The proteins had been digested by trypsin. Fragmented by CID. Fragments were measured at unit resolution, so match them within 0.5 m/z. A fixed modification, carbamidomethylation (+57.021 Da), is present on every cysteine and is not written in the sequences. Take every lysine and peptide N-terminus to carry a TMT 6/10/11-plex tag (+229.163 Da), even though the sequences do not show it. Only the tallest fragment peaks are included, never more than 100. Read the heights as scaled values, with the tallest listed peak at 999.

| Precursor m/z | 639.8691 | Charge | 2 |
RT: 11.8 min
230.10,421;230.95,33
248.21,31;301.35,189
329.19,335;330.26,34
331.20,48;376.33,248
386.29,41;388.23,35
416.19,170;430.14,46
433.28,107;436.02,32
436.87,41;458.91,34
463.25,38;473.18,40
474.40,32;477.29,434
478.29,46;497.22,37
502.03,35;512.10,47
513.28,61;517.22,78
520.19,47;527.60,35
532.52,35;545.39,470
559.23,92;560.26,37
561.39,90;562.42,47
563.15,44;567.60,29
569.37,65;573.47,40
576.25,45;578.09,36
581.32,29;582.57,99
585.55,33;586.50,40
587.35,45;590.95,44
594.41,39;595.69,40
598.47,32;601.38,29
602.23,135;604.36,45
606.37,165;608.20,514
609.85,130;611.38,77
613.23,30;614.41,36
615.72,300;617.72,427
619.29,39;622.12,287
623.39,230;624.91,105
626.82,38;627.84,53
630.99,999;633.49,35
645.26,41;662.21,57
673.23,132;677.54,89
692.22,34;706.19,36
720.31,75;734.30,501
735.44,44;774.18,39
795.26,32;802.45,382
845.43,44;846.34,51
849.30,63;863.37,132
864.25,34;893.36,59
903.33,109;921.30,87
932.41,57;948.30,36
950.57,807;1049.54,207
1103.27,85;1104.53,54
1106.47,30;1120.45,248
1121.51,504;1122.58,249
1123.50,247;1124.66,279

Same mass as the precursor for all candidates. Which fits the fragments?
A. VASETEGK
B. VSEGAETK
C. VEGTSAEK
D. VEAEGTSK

Best fit: B

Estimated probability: 99%
Fragment ions: 301.35 a1; 329.19 b1; 376.33 y1; 388.23 a2; 416.19 b2; 477.29 y2; 478.29 y2 M+1; 517.22 a3; 545.39 b3; 602.23 b4; 606.37 y3; 630.99 precursor-H2O++; 673.23 b5; 677.54 y4; 734.30 y5; 735.44 y5 M+1; 802.45 b6; 845.43 y6-H2O; 863.37 y6; 864.25 y6 M+1; 903.33 b7; 932.41 y7-H2O; 950.57 y7